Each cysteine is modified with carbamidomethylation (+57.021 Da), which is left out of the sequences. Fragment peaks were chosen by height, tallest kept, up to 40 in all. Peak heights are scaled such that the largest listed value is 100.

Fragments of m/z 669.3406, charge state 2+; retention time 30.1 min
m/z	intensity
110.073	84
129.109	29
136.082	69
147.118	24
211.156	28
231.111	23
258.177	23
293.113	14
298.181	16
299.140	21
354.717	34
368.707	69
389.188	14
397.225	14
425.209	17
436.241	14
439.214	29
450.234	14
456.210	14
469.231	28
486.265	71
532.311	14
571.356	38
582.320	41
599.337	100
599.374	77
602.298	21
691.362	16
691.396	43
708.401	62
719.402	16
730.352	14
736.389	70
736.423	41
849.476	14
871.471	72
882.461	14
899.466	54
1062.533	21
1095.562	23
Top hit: RVTELHYYEK [good, 90%]
Chemical formula: C61H92N16O18
Calculated monoisotopic mass: 1336.6776 Da
Error: -8.1 ppm
Backbone bonds with an ion: 5 of 9
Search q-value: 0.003
From protein: 4-hydroxy-tetrahydrodipicolinate synthase (dapA, O25657)
Position in protein: 177-186
Order not shown by the fragments: R1-E4, E9-K10
Interpreted peaks: {"110.07": "Imm-H", "368.71": "b6²⁺", "439.21": "y3", "450.23": "b7²⁺", "469.23": "b4-NH3", "486.27": "b4", "571.36": "a5", "582.32": "b5-NH3", "599.34": "b5", "871.47": "a7", "899.47": "b7", "1062.53": "b8"}

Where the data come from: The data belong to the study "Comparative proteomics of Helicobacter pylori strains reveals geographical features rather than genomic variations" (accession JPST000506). Enzymatic digestion was performed using trypsin.